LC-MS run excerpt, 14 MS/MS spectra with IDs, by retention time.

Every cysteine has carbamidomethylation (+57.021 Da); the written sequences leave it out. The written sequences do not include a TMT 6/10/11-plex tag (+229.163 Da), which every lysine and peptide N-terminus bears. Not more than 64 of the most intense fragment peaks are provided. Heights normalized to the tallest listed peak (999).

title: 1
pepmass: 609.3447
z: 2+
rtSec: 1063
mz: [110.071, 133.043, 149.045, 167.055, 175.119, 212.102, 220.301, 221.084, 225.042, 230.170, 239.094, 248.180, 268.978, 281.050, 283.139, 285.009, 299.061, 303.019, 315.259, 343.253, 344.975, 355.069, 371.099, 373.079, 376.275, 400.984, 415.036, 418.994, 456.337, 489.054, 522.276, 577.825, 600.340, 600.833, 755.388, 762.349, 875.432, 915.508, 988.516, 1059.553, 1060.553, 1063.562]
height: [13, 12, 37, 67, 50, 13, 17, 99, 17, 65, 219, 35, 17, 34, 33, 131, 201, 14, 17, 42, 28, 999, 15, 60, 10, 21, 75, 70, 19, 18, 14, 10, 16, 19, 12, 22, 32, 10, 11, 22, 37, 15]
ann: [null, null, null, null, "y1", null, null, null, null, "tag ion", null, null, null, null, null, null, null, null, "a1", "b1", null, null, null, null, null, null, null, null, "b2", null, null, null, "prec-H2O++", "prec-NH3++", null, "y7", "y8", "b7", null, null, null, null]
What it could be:
* LLSNSGNQR, 90%

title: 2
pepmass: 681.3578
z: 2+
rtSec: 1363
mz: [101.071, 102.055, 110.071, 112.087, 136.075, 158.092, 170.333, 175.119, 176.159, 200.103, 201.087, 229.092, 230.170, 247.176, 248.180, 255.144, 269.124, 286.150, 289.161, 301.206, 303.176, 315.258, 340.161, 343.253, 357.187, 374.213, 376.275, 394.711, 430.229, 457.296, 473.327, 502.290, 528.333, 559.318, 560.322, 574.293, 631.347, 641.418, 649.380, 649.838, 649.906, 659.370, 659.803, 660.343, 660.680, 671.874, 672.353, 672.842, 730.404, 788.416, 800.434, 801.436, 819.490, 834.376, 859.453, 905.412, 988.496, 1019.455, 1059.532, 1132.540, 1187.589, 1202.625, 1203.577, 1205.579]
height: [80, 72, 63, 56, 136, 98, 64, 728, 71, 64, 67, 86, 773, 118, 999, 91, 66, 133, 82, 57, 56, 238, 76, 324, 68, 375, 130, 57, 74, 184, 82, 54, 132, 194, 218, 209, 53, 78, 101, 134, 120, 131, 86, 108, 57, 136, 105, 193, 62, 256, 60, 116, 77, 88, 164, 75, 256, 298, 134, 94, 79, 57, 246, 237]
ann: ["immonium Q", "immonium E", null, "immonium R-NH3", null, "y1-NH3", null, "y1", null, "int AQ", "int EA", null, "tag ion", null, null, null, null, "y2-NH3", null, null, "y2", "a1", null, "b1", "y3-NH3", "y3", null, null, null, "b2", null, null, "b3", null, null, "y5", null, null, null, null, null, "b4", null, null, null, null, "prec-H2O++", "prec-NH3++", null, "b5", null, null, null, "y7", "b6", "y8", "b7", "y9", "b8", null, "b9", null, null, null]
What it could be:
* INAMEAEAQR, 99%

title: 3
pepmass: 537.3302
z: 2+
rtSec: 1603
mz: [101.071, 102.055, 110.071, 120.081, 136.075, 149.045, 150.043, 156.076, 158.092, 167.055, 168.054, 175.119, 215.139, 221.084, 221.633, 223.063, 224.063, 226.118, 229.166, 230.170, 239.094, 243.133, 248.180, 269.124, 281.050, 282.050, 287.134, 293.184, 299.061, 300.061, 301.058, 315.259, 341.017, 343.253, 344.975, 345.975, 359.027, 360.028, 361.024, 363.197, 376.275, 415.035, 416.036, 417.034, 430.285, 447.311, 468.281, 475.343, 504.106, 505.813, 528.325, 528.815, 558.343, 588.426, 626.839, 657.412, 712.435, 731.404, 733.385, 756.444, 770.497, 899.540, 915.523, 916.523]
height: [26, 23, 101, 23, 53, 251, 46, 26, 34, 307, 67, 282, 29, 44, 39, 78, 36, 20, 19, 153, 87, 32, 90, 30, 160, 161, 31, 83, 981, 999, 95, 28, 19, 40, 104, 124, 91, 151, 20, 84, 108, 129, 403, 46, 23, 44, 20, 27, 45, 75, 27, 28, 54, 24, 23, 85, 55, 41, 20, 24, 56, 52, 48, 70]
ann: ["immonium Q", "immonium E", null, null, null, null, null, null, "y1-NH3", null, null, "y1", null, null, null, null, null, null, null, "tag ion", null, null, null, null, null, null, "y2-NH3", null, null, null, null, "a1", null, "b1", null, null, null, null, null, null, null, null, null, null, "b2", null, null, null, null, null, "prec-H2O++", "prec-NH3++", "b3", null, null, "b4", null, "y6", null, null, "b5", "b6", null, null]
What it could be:
* LSQVIER, 90%

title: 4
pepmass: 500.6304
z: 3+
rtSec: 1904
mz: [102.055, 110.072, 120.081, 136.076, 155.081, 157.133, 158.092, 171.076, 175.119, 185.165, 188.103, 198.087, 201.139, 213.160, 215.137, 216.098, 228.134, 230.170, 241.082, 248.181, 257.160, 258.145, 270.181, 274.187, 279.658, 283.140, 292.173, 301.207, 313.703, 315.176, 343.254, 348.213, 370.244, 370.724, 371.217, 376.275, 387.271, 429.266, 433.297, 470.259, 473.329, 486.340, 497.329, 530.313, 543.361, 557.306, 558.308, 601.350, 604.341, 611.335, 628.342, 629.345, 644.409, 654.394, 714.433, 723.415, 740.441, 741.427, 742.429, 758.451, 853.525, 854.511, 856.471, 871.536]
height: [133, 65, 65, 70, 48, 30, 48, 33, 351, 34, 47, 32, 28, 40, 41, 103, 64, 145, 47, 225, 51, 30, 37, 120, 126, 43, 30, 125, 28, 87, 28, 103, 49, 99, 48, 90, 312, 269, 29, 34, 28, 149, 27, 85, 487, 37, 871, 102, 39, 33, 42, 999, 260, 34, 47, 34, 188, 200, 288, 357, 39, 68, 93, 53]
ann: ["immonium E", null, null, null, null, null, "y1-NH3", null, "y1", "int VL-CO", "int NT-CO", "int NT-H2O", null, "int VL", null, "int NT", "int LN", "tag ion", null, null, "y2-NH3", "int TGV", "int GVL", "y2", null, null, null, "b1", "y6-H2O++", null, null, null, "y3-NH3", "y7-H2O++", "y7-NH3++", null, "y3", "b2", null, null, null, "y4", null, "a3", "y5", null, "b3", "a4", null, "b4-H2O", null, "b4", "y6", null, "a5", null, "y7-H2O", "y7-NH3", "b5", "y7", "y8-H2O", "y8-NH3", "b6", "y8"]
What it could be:
* AQEALNTGVLVR, 99%

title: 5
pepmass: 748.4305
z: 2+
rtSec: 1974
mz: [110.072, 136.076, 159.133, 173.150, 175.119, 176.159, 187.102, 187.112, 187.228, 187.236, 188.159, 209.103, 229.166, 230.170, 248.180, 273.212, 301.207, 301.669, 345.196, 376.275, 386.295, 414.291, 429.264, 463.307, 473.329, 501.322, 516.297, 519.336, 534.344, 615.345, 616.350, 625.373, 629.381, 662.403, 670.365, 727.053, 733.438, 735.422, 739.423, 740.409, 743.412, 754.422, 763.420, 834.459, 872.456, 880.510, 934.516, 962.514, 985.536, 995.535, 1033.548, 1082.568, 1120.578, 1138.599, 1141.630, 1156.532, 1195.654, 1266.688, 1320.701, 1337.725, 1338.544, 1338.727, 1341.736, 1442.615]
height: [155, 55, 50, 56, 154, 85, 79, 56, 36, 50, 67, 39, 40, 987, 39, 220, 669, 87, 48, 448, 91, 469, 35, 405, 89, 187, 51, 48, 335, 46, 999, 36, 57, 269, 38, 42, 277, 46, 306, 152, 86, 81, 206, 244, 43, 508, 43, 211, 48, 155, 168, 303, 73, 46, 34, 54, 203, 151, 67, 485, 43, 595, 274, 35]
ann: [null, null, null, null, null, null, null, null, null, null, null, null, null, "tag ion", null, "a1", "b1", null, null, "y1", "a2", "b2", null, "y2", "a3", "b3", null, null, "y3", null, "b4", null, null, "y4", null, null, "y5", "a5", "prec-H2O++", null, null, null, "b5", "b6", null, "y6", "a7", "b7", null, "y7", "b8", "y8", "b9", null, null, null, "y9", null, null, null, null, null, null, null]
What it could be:
* ALSDFAQASK, 99%
Probable co-eluting peptide: DVALDEIVTHR (2+), giving y1 175.119, y5 625.373, b5 743.412, y6 754.422, b6 872.456, b7 985.536

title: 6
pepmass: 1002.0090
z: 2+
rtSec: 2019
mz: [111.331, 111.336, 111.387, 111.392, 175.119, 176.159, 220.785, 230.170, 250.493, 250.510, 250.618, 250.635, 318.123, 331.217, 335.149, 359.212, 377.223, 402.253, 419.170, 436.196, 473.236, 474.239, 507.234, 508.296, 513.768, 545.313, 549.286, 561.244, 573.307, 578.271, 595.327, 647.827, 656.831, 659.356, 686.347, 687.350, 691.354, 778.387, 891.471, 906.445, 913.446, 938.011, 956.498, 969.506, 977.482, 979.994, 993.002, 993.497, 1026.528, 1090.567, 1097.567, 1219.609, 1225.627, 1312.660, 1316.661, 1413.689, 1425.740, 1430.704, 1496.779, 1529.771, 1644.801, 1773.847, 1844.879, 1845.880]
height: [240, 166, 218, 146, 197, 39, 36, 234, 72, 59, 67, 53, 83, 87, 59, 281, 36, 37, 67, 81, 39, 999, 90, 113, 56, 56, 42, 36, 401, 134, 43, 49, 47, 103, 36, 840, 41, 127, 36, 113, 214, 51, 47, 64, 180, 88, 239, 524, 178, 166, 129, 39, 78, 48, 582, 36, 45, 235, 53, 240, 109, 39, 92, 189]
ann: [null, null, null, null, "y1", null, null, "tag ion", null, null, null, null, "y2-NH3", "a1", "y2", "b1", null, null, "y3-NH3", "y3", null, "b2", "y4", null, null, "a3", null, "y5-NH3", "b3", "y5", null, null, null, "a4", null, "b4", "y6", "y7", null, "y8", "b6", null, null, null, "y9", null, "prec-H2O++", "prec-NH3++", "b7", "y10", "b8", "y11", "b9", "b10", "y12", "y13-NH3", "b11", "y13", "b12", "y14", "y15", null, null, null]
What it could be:
* EDVNPELAQSIAATCR, 99%

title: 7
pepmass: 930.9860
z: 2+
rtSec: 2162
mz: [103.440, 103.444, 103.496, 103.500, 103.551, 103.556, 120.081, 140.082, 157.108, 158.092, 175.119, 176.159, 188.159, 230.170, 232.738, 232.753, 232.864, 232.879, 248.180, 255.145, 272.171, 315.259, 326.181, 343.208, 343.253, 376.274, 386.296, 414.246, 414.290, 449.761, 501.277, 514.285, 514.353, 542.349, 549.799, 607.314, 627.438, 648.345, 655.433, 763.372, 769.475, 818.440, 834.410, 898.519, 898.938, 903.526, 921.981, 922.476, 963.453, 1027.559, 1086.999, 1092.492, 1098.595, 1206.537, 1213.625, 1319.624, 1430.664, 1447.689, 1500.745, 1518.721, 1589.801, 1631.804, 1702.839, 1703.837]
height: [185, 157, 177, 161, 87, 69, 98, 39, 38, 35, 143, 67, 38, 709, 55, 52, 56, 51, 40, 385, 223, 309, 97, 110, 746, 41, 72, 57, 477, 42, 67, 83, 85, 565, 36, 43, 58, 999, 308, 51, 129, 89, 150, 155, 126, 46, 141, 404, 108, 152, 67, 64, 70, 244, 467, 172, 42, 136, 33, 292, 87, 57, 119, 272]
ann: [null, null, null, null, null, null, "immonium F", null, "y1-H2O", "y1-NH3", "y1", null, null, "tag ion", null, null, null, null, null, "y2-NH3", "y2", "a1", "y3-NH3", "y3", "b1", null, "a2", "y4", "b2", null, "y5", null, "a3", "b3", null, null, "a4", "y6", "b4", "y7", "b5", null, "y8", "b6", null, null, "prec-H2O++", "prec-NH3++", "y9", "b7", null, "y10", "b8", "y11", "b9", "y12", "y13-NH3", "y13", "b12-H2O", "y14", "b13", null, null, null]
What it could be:
* LAQINEEADFSAAPR, 99%

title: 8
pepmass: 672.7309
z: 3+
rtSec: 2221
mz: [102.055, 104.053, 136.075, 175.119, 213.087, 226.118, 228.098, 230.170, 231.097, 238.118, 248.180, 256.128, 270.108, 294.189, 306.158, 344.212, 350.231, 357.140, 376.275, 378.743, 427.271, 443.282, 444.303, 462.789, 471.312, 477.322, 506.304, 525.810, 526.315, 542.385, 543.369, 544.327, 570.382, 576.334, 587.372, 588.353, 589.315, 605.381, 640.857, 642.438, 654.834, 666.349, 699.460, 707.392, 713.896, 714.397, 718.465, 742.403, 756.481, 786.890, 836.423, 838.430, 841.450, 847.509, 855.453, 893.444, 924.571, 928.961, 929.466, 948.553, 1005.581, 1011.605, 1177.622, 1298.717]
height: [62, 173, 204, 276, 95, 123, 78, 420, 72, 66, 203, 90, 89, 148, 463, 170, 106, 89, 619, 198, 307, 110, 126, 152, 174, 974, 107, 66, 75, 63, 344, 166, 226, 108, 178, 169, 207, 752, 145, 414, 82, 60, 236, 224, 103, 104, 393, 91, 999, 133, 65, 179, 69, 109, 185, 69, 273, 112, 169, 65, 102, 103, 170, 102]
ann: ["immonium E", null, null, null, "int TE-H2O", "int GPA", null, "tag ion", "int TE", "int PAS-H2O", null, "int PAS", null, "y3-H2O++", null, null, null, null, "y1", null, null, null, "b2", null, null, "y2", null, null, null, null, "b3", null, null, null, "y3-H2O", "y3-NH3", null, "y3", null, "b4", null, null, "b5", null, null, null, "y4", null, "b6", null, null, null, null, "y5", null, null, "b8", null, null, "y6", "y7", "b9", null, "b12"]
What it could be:
* TLVVGGPASGTELQTK, 99%

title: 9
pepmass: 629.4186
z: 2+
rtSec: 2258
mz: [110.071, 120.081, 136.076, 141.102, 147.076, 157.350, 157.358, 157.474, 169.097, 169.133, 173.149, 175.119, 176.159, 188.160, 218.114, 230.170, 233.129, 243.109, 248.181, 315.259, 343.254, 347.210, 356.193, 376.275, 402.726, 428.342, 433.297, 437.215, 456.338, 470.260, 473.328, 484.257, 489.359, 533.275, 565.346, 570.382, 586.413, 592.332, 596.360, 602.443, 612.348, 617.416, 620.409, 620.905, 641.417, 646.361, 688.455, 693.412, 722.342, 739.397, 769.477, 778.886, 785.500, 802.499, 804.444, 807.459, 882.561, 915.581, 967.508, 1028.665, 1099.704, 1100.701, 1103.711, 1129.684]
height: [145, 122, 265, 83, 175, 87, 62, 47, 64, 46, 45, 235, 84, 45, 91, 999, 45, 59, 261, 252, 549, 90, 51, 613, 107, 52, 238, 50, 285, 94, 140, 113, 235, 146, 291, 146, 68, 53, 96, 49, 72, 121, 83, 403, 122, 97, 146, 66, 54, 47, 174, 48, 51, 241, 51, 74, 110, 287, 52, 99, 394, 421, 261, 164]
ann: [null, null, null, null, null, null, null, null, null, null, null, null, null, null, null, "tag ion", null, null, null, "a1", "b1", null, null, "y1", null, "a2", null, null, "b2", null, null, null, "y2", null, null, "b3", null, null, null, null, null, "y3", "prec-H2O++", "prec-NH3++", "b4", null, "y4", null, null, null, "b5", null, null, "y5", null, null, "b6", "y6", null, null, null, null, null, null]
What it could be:
* LLNAQLK, 99%

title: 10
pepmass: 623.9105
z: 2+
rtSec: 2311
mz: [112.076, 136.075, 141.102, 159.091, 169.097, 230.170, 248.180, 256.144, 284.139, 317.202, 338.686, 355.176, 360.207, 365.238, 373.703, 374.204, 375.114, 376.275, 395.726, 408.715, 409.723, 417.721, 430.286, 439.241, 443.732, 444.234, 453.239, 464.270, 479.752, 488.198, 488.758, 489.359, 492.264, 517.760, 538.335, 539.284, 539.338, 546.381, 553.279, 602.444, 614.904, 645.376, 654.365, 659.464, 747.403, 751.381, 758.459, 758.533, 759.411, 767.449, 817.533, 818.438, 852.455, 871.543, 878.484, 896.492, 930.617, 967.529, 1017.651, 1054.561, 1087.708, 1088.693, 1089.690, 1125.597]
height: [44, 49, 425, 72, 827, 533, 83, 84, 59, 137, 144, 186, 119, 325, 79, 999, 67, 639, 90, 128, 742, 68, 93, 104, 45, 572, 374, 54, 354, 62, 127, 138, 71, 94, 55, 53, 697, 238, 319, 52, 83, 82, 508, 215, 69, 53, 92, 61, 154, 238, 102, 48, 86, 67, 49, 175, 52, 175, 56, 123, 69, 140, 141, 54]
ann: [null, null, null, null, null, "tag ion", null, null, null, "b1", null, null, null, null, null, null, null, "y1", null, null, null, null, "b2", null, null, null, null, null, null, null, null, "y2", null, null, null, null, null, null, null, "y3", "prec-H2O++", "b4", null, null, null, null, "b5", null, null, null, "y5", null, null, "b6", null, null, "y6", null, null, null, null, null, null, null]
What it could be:
* SISQLIK, 90%

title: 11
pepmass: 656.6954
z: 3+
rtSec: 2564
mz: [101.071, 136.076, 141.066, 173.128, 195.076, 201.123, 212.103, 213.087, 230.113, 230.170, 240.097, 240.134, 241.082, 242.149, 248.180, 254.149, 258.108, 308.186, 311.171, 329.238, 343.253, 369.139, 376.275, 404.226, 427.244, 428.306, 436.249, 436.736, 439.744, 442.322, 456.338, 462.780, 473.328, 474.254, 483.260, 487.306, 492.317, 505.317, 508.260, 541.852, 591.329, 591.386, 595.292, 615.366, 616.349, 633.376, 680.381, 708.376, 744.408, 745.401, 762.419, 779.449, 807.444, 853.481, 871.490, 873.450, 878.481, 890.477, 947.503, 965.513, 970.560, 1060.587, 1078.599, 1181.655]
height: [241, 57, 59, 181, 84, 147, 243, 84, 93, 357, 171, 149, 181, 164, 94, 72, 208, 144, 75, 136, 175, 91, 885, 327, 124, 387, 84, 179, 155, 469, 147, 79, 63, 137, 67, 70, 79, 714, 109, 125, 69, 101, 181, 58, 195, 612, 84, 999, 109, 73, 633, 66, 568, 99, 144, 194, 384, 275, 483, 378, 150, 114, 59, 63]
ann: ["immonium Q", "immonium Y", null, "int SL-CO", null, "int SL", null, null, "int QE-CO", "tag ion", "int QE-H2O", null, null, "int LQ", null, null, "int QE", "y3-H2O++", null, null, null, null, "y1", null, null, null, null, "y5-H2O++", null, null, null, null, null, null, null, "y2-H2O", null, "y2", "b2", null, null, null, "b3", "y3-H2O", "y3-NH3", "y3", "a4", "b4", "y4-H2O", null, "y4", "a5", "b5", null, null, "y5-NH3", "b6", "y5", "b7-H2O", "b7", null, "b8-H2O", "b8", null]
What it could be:
* YDSLVASLQEQEK, 99%

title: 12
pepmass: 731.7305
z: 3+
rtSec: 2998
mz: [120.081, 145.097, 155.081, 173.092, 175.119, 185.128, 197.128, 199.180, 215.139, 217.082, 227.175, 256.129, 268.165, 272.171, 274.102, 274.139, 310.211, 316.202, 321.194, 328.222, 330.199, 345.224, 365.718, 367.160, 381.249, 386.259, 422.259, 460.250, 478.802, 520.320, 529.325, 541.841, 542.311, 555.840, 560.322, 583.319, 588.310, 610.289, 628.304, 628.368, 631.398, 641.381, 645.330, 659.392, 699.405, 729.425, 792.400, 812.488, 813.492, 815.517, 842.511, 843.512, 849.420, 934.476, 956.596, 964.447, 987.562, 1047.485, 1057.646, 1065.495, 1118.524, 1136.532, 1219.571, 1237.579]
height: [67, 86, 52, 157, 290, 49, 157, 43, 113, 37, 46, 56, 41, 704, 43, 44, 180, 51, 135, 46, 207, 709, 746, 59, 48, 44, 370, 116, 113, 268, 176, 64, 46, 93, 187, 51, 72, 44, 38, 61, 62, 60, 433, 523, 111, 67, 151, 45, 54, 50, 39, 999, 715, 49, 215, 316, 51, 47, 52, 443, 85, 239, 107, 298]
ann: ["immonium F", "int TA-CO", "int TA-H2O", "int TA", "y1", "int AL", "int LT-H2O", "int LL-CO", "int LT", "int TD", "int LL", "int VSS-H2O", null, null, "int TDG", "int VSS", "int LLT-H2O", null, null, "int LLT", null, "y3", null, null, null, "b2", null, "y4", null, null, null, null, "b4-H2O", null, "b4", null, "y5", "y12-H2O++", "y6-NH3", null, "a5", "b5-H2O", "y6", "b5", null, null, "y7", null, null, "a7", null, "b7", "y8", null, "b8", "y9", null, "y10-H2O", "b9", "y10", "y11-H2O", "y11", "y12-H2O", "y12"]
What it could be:
* GVSSVALLTATDGFGQDGLR, 99%

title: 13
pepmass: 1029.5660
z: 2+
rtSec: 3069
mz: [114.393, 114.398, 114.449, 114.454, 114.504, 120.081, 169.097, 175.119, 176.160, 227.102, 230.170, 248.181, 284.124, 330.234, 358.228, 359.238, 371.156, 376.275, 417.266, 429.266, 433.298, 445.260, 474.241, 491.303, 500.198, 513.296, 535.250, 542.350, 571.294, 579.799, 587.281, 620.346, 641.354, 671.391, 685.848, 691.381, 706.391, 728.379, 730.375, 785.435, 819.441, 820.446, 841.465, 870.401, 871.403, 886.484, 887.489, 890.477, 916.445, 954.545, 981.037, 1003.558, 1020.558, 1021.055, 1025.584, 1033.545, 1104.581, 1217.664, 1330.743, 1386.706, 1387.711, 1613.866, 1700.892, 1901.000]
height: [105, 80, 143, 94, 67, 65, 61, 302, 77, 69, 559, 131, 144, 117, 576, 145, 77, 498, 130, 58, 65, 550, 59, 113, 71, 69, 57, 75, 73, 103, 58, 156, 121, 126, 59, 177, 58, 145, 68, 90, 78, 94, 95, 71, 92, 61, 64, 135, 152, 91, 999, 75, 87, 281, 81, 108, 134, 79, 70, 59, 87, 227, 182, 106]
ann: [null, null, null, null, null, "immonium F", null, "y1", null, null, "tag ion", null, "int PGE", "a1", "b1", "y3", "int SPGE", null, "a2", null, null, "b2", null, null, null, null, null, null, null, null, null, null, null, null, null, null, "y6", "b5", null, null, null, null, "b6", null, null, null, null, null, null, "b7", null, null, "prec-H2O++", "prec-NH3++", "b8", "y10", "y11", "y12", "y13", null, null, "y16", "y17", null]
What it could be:
* QSPGELLAANAAAFEAIR, 99%

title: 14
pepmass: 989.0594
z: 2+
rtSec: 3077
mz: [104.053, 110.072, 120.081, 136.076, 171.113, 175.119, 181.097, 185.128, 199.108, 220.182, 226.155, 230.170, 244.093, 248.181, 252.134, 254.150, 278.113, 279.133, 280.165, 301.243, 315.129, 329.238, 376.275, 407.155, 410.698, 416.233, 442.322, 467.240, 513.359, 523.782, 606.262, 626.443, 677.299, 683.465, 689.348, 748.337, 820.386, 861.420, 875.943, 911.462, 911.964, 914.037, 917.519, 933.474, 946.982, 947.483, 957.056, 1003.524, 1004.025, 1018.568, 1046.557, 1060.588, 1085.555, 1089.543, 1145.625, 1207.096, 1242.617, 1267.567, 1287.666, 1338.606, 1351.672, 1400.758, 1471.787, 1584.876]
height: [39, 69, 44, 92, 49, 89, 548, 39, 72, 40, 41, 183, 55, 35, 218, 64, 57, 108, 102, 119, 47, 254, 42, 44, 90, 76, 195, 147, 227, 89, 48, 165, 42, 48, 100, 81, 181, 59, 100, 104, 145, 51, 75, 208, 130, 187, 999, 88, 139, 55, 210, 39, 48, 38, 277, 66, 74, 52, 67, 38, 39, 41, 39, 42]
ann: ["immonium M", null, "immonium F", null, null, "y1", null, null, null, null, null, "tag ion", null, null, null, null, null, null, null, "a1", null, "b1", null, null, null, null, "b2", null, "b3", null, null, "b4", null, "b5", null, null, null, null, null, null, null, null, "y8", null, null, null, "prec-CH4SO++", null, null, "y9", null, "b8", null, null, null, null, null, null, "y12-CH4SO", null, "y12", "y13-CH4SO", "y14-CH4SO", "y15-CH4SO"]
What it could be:
* VLALGM(+15.99)ETPVNTAIFR, 99%

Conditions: The sample under study is from Oceanidesulfovibrio marinus. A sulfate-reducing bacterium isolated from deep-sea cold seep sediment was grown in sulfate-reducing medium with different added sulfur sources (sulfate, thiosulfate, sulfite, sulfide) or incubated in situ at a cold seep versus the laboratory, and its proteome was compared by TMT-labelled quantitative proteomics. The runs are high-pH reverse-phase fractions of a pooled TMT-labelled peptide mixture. The enzyme used for digestion was trypsin. The instrument in this experiment was Q Exactive Plus; ions were fragmented by HCD.